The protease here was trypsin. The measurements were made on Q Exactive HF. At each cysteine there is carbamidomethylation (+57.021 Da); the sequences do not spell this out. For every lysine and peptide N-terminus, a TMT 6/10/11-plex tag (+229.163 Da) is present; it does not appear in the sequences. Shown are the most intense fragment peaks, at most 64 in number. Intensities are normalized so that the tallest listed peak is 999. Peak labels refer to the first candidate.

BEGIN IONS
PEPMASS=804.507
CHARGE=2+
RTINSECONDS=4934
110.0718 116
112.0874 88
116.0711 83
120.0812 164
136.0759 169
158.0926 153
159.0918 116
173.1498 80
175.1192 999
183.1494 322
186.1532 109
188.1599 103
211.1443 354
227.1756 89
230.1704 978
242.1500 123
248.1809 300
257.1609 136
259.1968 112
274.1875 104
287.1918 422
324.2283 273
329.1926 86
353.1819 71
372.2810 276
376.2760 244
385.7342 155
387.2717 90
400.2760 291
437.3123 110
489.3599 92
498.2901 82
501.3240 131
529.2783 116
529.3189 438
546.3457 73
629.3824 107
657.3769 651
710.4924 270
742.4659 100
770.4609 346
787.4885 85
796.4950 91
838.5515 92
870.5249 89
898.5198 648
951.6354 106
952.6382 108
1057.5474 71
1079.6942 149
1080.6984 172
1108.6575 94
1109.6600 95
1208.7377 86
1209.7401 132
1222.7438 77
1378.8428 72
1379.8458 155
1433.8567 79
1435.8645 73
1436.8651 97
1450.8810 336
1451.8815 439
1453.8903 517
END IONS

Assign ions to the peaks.
m/z 175.1192: y1
m/z 274.1875: y2
m/z 387.2717: y3
m/z 710.4924: y6
m/z 838.5515: y7
m/z 951.6354: y8
m/z 1079.6942: y9
m/z 1208.7377: y10
m/z 287.1918: b1
m/z 400.2760: b2
m/z 529.3189: b3
m/z 657.3769: b4
m/z 770.4609: b5
m/z 898.5198: b6
m/z 1108.6575: b8
m/z 158.0926: y1-NH3
m/z 257.1609: y2-NH3
m/z 259.1968: a1
m/z 372.2810: a2
m/z 501.3240: a3
m/z 629.3824: a4
m/z 742.4659: a5
m/z 870.5249: a6
m/z 183.1494: internal PL-CO
m/z 211.1443: internal PL
m/z 227.1756: internal LL
m/z 242.1500: internal QL
m/z 324.2283: internal PLL
m/z 437.3123: internal PLLL
m/z 112.0874: imm R-NH3
m/z 230.1704: whole tag
m/z 952.6382: y8 isotope
m/z 1080.6984: y9 isotope
m/z 1109.6600: b8 isotope

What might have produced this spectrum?
GLEQLQPLLLVR (secure, 99%)

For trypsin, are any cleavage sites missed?
The peptide contains none.